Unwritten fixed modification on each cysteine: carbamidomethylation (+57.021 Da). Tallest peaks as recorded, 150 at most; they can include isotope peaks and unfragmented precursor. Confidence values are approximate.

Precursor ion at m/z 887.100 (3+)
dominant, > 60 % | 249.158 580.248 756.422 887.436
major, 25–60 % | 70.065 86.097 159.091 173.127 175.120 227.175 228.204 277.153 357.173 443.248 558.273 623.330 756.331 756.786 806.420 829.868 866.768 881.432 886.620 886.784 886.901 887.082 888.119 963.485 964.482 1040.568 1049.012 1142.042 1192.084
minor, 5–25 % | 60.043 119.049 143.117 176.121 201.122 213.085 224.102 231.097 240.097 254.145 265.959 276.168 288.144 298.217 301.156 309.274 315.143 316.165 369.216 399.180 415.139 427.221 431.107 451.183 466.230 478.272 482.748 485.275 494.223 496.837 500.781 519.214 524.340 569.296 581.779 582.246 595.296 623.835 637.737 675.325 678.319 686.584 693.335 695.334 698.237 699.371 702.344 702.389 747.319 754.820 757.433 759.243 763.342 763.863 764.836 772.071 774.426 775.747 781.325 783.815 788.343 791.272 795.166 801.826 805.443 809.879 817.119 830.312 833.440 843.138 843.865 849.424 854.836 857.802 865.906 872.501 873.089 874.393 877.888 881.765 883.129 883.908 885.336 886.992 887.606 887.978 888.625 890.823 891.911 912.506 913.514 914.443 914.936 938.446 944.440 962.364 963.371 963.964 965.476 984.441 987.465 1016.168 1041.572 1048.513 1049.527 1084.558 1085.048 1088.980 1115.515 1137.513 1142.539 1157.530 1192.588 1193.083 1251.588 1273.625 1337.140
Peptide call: TVELDDDNGPELDPALSALLSCGTR selected as M+1
Conf.: 25%
Could also be: IYTDAGIVGTGEAYWGAGVPELIER with a sodium ion in place of a proton (+21.982 Da) (unlocalised) (15%)
Neutral mass: 2658.278 Da (M+1 peak)
Annotation (top candidate):
y_1	175.12
y_2	276.17
y_5	580.25
y_6	693.34
y_7	806.42
y_9^2	482.75
y_12^2	623.33
b_2	201.12
b_4	443.25
b_5	558.27
b_7	788.34
y_3-NH3	316.17
y_6-H2O	675.33
b_8-NH3	885.34
a_2	173.13
internal-PALS	369.22
imm(P)	70.07
imm(L/I)	86.10
y_12^2 M+1	623.84

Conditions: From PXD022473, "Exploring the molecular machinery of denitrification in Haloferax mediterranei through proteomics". This sample is of Haloferax mediterranei ATCC 33500 origin. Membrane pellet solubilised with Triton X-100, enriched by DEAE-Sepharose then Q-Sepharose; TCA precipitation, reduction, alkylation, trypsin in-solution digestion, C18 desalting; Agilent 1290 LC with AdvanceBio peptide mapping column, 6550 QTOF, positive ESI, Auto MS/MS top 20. Recorded for this sample: strain: R-4 (ATCC 33500); material: membrane fraction (detergent micelles); genotype: wild type; treatment: anaerobic with 50 mM nitrate (denitrifying); time: 6 days anaerobic incubation; medium: 20% salt water with 0.5% yeast extract; extract: Triton X-100 solubilised membrane proteins; method: reversed-phase peptide LC, positive ESI QTOF, Auto MS/MS. Digestion was done with trypsin. Precursors were fragmented using CID.